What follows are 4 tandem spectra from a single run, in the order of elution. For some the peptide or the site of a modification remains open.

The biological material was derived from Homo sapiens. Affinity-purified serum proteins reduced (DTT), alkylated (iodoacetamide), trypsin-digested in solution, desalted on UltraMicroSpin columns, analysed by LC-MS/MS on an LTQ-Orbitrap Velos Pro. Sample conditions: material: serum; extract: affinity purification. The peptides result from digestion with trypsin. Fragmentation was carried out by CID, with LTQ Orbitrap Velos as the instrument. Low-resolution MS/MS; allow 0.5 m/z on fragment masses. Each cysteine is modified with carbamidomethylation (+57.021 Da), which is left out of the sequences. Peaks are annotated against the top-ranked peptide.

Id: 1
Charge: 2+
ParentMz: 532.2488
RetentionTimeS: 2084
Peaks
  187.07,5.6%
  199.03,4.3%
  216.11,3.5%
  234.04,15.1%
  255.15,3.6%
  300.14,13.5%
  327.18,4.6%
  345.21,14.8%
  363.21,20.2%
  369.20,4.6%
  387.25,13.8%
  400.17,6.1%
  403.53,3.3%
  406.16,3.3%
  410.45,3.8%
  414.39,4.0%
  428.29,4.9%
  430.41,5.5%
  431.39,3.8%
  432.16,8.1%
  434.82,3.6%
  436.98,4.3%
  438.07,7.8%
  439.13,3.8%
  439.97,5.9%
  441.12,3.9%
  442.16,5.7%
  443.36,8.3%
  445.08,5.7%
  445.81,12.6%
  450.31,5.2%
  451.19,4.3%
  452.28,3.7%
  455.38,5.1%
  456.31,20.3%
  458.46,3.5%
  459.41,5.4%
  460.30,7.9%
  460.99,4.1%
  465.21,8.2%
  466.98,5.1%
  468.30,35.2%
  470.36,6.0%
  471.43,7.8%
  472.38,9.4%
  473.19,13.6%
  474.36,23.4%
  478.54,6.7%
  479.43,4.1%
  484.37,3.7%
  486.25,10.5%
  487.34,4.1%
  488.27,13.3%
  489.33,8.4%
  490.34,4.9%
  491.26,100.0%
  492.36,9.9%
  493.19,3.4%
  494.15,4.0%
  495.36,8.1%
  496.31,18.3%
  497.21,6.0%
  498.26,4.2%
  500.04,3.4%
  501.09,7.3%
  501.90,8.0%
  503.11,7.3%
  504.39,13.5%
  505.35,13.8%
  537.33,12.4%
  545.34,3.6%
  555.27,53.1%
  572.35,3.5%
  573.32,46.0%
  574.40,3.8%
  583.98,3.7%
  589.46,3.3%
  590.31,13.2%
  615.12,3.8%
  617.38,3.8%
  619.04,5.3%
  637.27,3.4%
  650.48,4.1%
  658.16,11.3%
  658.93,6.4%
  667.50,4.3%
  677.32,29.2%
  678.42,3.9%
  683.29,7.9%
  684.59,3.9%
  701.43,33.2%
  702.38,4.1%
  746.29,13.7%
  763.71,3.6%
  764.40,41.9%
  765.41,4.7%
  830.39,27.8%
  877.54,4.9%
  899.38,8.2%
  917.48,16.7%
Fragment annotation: 187.07 b2, 216.11 y2-H2O, 234.04 y2, 300.14 b3, 345.21 y3-H2O, 363.21 y3, 369.20 b4-H2O, 387.25 b4, 456.31 b5-H2O, 474.36 b5, 491.26 y4, 492.36 y4+i, 555.27 b6-H2O, 572.35 y5-H2O, 573.32 b6, 574.40 b6+i, 590.31 y5, 677.32 y6, 678.42 y6+i, 701.43 b7, 702.38 b7+i, 764.40 y7, 765.41 y7+i, 830.39 b8, 877.54 y8, 899.38 b9-H2O, 917.48 b9
First choice: DALSSVQESQ (confidence 99%)
Modifications: none
Precursor mass error: +0.1 ppm
From protein: Apolipoprotein C-III (APOC3, P02656)
Protein's organism: Homo sapiens

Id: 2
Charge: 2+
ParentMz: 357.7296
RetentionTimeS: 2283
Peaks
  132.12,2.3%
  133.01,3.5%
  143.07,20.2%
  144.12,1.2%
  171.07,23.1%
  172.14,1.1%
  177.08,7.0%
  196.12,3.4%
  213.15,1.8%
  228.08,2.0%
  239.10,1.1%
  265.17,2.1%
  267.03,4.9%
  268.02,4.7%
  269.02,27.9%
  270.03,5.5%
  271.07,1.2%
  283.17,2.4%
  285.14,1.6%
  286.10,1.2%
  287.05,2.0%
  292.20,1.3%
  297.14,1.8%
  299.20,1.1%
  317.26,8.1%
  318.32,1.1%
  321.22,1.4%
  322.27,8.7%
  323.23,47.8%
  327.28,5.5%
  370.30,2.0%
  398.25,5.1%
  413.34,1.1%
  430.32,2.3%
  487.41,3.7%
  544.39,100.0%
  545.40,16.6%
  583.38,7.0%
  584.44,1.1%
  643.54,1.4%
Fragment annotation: 132.12 y1, 143.07 a2, 171.07 b2, 228.08 b3, 317.26 y3, 322.27 y7(2+), 398.25 b5, 430.32 y4, 487.41 y5, 544.39 y6, 545.40 y6+i, 583.38 b7, 584.44 b7+i
First choice: AVGGLGKL (confidence 99%)
Modifications: none
Precursor mass error: +1.5 ppm
From protein: Dermcidin (DCD, P81605)
Protein's organism: Homo sapiens

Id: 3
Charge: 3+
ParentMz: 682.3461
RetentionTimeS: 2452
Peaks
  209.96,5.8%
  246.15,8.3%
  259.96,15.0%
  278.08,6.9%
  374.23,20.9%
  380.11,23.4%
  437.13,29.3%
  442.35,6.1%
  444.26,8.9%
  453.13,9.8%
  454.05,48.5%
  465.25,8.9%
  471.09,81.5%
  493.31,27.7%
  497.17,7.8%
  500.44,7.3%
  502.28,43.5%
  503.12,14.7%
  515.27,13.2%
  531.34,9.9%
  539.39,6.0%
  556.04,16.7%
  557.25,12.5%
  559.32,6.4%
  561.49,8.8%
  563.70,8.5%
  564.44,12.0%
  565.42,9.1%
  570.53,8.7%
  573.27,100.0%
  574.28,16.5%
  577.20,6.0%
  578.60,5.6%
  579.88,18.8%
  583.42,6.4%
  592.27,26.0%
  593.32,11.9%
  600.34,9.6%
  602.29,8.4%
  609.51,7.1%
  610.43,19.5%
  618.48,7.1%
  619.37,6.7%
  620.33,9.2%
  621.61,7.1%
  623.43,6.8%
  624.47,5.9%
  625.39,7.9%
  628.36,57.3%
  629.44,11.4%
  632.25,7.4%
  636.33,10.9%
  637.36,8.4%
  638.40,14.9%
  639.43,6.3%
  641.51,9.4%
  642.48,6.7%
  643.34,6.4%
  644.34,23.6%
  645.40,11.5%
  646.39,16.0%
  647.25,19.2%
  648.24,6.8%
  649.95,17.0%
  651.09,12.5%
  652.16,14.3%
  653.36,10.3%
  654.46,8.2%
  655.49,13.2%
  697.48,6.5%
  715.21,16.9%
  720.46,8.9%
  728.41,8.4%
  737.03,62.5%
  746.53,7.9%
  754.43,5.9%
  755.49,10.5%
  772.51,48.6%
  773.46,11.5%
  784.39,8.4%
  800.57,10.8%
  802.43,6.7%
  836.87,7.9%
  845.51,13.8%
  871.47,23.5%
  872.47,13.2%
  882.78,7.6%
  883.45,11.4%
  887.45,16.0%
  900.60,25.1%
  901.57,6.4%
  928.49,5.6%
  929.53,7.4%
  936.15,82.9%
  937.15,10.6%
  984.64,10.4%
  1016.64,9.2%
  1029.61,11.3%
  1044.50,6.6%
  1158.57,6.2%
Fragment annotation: 246.15 y2, 374.23 y3, 442.35 b9-H2O(2+), 444.26 b4 or y8(2+), 497.17 b5-H2O, 502.28 y4, 503.12 y4+i, 515.27 b5 or b10(2+), 573.27 y5, 574.28 y5+i, 579.88 b11(2+), 600.34 a6, 623.43 b12(2+), 628.36 b6, 629.44 b6+i, 737.03 b14(2+), 772.51 b15(2+), 784.39 b8-H2O, 800.57 y7, 802.43 b8, 883.45 b9-H2O, 887.45 y8, 900.60 b17(2+), 936.15 b18(2+), 1016.64 y9, 1029.61 b10, 1158.57 b11
First choice: [Formyl]-TAKDALSSVQESQVAQQAR (confidence 60%); T[Formyl]AKDALSSVQESQVAQQAR (confidence 10%); TAKDALS[Formyl]SVQESQVAQQAR (confidence 10%); TAK[Formyl]DALSSVQESQVAQQAR (confidence 5%)
From protein: Apolipoprotein C-III (APOC3, P02656)
Protein's organism: Homo sapiens

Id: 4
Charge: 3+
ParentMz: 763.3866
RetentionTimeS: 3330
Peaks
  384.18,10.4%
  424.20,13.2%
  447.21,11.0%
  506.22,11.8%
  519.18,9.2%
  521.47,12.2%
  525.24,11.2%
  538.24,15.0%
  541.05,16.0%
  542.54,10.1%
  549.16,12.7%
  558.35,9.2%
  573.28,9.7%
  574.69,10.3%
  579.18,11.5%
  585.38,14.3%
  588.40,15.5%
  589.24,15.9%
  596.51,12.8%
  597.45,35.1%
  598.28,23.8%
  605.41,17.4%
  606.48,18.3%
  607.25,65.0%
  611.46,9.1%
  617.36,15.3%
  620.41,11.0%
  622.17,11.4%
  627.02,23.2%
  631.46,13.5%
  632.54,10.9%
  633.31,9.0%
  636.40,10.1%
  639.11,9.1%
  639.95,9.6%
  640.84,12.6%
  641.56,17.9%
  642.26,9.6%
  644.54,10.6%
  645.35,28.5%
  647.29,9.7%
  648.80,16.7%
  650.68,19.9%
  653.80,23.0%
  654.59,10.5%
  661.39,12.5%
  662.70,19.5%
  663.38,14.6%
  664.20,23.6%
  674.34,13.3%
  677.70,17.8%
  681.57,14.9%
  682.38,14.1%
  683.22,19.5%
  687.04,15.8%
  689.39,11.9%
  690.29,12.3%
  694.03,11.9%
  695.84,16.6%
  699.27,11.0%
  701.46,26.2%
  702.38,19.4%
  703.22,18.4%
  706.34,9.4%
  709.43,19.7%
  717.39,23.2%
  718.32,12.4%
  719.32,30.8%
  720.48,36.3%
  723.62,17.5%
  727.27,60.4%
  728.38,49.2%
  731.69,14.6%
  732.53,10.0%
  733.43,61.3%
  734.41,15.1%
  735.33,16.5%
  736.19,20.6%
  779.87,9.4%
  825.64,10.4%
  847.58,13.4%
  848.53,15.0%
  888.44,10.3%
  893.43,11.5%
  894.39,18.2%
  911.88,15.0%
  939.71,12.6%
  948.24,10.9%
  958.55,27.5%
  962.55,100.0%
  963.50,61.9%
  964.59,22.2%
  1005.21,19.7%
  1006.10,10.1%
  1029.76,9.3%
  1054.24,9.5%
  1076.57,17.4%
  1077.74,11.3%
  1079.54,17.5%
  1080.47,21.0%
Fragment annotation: no assignments
First choice: no reliable match